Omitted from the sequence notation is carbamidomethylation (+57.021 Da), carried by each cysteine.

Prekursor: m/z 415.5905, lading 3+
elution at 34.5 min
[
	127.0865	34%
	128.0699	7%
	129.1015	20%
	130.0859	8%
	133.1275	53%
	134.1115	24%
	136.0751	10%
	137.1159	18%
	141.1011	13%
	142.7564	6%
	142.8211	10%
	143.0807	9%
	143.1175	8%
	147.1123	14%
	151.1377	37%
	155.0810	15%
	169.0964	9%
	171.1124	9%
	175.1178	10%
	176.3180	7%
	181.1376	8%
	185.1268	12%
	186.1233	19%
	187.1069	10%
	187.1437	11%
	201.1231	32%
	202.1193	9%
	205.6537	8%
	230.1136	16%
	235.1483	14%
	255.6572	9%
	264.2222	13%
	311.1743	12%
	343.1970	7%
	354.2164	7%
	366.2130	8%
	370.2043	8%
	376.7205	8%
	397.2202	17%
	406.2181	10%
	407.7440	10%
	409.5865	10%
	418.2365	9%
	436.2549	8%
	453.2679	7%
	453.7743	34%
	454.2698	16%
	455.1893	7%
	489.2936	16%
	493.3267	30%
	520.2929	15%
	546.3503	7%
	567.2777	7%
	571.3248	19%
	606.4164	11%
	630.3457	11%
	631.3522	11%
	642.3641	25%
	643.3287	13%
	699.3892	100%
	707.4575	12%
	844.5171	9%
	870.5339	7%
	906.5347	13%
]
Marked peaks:
- y1, 151.14
- y2, 264.22
- y4, 493.33
- y5, 606.42
- y6, 707.46
- y7, 844.52
- b2, 155.08
- b4++, 201.12
- b7++, 376.72
- y1-H2O, 133.13
- y1-NH3, 134.11
- b5-H2O, 520.29
- b6-H2O++, 311.17
- b8-H2O++, 418.24
- a2, 127.09
- precursor-H2O+++, 409.59
- internal-LTQ, 343.20
Sequence: GPNK(+4)HTLTQIK(+4)
Conf.: high
Also possible: none
Precursor error: +0.7 ppm
Explained intensity: 34%
Protein: T-complex protein 1 subunit zeta (CCT6A, P40227)
Residues the ladder does not order: G1-P2, N3-K4, T8-Q9

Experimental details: Species sampled: Homo sapiens. Triplex SILAC HEK293T, PP7-tagged RNA baits captured with PCP-3xFLAG on M2 FLAG beads; on-bead DTT reduction and trypsin digestion; 50 cm PepMap C18 nano-LC, 180 min gradient; Orbitrap Fusion. enzyme=trypsin. Instrument: Orbitrap Fusion (fragmentation by HCD).